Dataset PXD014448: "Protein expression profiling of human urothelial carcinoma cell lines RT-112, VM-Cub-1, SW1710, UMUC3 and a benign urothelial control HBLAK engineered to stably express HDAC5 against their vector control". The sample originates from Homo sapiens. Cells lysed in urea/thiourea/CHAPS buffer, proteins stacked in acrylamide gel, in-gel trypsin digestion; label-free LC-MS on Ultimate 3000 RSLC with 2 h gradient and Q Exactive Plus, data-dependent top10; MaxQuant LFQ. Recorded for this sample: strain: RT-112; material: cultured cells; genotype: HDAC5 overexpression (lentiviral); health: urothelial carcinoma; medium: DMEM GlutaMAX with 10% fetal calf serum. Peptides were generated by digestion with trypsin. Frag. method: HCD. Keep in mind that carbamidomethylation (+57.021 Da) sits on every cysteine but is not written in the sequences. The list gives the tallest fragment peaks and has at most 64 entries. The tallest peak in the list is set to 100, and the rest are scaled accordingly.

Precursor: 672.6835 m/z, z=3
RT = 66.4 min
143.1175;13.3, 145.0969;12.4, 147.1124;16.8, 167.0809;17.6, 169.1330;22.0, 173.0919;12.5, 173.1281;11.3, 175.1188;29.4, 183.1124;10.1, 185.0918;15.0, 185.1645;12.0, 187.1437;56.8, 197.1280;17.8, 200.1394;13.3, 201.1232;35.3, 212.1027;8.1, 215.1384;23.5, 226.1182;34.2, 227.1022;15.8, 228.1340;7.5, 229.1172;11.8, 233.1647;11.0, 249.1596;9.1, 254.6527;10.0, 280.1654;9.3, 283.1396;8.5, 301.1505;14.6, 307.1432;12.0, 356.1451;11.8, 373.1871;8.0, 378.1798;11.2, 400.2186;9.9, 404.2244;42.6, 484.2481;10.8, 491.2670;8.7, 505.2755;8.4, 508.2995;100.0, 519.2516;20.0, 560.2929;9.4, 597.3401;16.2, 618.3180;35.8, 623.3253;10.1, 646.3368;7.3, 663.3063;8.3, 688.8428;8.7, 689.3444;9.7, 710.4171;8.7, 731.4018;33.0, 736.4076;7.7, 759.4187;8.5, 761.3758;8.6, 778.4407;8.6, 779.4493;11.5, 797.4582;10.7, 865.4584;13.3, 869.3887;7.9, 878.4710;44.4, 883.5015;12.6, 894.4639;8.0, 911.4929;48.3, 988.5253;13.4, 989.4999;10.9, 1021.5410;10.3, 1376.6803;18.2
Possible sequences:
  TLQPSLPEEGVELDPHVR, 90%
Molecular formula: C88H142N24O30
Monoisotopic mass: 2015.0324 Da
Share of listed intensity explained: 31%
Stretches of unproven order: T1-L2, Q3-L6, P7-E9, G10-V11, P15-V17
Annotation: 175.1188 is y1 +R, 508.2995 is y4 +PHV, 254.6527 is y4 2+, 623.3253 is y5 +D, 736.4076 is y6 +L, 865.4584 is y7 +E, 1021.5410 is y9 +GV, 1376.6803 is y12 +PEE, 688.8428 is y12 2+, 215.1384 is b2 +TL, 491.2670 is y4-NH3, 197.1280 is b2-H2O, 187.1437 is a2, 356.1451 is internal-PEE, 689.3444 is y12 2+ isotope
Another precursor seems to contribute: RPTELLSNPQFIVDGATR (3+), giving 404.2244 is y4, 484.2481 is b4, 519.2516 is y5, 618.3180 is y6, 710.4171 is b6, 731.4018 is y7, 878.4710 is y8, 911.4929 is b8